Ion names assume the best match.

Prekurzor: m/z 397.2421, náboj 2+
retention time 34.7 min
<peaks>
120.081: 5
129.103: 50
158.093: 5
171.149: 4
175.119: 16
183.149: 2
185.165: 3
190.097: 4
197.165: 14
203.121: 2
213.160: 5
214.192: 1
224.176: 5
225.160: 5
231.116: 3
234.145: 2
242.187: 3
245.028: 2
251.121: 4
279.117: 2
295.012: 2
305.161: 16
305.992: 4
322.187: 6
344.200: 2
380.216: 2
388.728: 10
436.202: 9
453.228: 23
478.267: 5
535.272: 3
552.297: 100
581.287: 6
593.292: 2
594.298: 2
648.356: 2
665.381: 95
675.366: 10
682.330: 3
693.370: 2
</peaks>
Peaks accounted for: 175.119 y1 +R, 322.187 y2 +F, 453.228 y3 +M, 552.297 y4 +V, 665.381 y5 +L, 242.187 b2 +KL, 158.093 y1-NH3, 305.161 y2-NH3, 436.202 y3-NH3, 535.272 y4-NH3, 648.356 y5-NH3, 224.176 b2-H2O, 225.160 b2-NH3, 214.192 a2, 388.728 p-NH3++, 185.165 int. LV-CO, 203.121 int. VM-CO, 213.160 int. LV, 231.116 int. VM, 251.121 int. MF-CO, 279.117 int. MF, 344.200 int. LVM, 120.081 imm. F
Ranking:
- KLVMFR (99%)
Modifications: none | Calculated mass: 792.4680 Da | Bonds covered: 5 of 5 | Protein match: Zinc finger protein 420 (ZNF420, Q8TAQ5) | Residues: 4-9 | Taxon: Homo sapiens

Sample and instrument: Source organism: Homo sapiens. Digestion protease: trypsin. Peptide fragmentation: HCD.